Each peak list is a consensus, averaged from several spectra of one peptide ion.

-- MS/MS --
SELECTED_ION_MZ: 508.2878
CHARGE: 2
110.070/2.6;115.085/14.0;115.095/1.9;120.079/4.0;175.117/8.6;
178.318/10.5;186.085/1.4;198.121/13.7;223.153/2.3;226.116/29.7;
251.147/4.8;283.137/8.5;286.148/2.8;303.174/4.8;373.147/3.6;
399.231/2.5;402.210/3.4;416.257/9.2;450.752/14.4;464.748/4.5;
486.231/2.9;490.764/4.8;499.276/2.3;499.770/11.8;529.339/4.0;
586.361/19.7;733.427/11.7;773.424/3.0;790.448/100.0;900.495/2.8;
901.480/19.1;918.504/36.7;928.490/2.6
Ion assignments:
- y1 +R, 175.117
- y2 +Q, 303.174
- y3 +L, 416.257
- y4 +L, 529.339
- y5 +G, 586.361
- y6 +F, 733.427
- y7 +G, 790.448
- y8 +Q, 918.504
- b2 +PQ, 226.116
- b3 +G, 283.137
- y2-NH3, 286.148
- y3-NH3, 399.231
- y7-NH3, 773.424
- y8-NH3, 901.480
- a2, 198.121
- p-H2O++, 499.276
- p-NH3++, 499.770
- int. QG, 186.085
- imm. F, 120.079
First choice: PQGFGLLQR (99%)
Elemental formula: C46H74N14O12
Cleavages seen: 8 of 8
Source protein: Glucans biosynthesis protein G (mdoG, P33136)
Protein positions: 307-315
Taxon: Escherichia coli
Order not shown by the fragments: none

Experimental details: The specimen is from Escherichia coli. MS2 fragmentation method: HCD.